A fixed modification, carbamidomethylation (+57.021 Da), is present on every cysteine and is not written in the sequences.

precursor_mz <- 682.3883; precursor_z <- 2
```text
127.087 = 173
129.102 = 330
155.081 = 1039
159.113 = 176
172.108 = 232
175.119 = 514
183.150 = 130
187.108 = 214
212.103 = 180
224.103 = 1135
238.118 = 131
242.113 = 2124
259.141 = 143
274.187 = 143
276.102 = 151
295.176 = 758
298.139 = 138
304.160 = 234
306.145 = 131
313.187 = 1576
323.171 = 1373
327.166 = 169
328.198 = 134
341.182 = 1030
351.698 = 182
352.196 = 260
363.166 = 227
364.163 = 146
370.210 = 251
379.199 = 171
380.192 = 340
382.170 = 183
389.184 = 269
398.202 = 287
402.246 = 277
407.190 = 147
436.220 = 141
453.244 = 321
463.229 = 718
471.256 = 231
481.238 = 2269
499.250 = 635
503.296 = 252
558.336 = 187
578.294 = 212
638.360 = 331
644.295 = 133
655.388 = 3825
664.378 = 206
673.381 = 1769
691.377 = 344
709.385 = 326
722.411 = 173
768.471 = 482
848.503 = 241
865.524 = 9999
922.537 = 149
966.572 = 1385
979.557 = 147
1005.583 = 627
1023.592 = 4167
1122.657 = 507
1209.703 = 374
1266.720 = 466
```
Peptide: PGSVGTPLPGVQVR - 99%
Molecular formula: C60H102N18O18; Theoretical neutral mass: 1362.7619 Da; Error: +0.1 ppm; Source protein: Malonate--CoA ligase ACSF3, mitochondrial (ACSF3, Q4G176); Position in protein: 375-388; Neutral mass: 1362.762 Da; Order not shown by the fragments: G10-V11
Labelled peaks:
y1	175.119
y2	274.187
y3	402.246
y5	558.336
y6	655.388
y7	768.471
y8	865.524
y9	966.572
y10	1023.592
y11	1122.657
y12	1209.703
y13	1266.720
b2	155.081
b3	242.113
b4	341.182
b5	398.202
b6	499.250
b8	709.385
y6-NH3	638.360
y8-NH3	848.503
y10-H2O	1005.583
y10-H2O++	503.296
b3-H2O	224.103
b4-H2O	323.171
b5-H2O	380.192
b6-H2O	481.238
b7-H2O	578.294
b8-H2O	691.377
a2	127.087
a4	313.187
a5	370.210
a6	471.256
precursor-H2O++	673.381
int. SV-CO	159.113
int. SV	187.108

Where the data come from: organism=Homo sapiens. The data were collected using HCD fragmentation.